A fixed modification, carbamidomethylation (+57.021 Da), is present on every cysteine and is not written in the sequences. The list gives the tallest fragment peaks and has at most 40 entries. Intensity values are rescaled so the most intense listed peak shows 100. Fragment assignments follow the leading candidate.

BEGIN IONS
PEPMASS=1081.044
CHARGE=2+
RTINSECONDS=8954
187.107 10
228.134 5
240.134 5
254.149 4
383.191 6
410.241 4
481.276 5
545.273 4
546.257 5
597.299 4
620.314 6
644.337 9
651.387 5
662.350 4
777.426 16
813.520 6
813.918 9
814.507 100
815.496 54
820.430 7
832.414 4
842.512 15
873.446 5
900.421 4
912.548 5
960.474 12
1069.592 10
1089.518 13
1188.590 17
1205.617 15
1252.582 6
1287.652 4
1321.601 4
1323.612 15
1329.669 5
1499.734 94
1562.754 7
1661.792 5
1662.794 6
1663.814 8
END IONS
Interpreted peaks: 873.446 = y10 | 960.474 = y11 +S | 1089.518 = y12 +E | 1188.590 = y13 +V | 1287.652 = y14 +V | 644.337 = y14^2 | 1499.734 = y16 +PD | 1662.794 = y17 +Y | 228.134 = b2 +VQ | 662.350 = b6 | 481.276 = b5-18
Top hit: VQGTLYPDVVESGGGEGAANIK (0.90)
Mods: none
Elemental formula: C93H149N25O34
Calculated monoisotopic mass: 2160.0699 Da
Matched intensity: 33%
Bond coverage: 8 of 21
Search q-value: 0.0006

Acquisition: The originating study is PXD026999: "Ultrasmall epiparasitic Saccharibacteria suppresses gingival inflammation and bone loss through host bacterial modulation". Sample species: Schaalia odontolytica. Recorded for this sample: material: cell wall; medium: brain heart infusion (BHI) broth; time: 24 h growth; extract: mutanolysin-released cell wall proteins. Cleavage enzyme: trypsin. Recorded on Orbitrap Fusion.